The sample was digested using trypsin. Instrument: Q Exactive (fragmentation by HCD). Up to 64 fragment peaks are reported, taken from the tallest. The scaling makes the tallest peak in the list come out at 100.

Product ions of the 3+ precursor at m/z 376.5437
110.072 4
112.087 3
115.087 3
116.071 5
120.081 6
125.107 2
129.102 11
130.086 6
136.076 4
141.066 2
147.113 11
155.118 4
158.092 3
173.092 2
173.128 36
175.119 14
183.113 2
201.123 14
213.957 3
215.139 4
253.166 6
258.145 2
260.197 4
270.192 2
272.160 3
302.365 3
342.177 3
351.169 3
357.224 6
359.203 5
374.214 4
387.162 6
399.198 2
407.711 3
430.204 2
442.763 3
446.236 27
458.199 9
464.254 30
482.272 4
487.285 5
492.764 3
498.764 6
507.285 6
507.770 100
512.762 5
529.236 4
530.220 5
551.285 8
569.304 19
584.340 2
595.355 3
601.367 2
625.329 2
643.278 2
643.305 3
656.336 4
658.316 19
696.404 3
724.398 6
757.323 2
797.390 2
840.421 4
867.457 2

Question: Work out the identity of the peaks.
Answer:
112.09  immonium R-NH3
158.09  y1-NH3
173.13  a2
175.12  y1
183.11  b2-H2O
201.12  b2
270.19  LR internal
342.18  y3-NH3
357.22  SLR internal
359.20  y3
399.20  y7-NH3++
407.71  y7++
446.24  y4
464.25  y8++
482.27  LRPD internal
498.76  y9-H2O++
507.77  y9++
658.32  y6
797.39  y7-NH3

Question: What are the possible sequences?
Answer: LSLRPDSPSR
Match probability: 99%